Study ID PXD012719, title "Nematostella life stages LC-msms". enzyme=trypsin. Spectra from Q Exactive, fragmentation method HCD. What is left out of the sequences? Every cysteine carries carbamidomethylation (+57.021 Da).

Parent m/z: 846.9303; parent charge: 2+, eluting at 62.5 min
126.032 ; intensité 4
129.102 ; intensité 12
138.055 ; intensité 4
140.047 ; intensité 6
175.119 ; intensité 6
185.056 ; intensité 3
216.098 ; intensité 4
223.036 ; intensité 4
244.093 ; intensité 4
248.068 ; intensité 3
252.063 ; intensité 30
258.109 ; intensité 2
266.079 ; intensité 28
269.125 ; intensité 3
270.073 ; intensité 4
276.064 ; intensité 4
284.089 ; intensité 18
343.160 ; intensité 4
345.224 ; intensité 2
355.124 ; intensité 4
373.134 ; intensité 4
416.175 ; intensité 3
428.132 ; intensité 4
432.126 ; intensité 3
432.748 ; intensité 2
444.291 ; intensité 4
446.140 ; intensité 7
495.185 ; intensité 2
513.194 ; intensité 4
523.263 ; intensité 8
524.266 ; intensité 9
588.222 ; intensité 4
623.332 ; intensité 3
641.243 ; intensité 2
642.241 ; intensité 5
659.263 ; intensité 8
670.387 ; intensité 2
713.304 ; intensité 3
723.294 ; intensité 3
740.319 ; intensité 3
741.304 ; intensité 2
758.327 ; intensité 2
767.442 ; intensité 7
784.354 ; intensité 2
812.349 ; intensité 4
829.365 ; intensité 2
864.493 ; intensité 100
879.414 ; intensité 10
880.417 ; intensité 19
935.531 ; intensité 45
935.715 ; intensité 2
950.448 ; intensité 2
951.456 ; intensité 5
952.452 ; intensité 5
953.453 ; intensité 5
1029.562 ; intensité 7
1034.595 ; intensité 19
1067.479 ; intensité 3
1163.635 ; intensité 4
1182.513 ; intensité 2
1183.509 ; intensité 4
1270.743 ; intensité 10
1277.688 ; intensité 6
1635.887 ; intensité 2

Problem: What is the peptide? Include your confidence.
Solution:
* ASQENEVAPPPEVVAR, 0.99

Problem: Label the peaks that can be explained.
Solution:
y1: 175.12
internal SQ: 216.10
internal EN: 244.09
internal QE: 258.11
b3-H2O: 269.13
internal NEV: 343.16
y3: 345.22
internal ENE-H2O: 355.12
internal ENE: 373.13
b4: 416.18
y8++: 432.75
y4: 444.29
b5-NH3: 513.19
b6-H2O: 641.24
b6-NH3: 642.24
b6: 659.26
y6: 670.39
b7-H2O: 740.32
b7-NH3: 741.30
b7: 758.33
y7: 767.44
b8-NH3: 812.35
b8: 829.37
y8: 864.49
y9: 935.53
y10: 1034.60
y11: 1163.64
y12: 1277.69

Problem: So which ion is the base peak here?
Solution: The ion y8 accounts for m/z 864.493: the last 8 residues (PPPEVVAR), charge 1+.

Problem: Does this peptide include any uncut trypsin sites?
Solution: None.

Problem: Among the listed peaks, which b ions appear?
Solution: b4, b6, b7 and b8.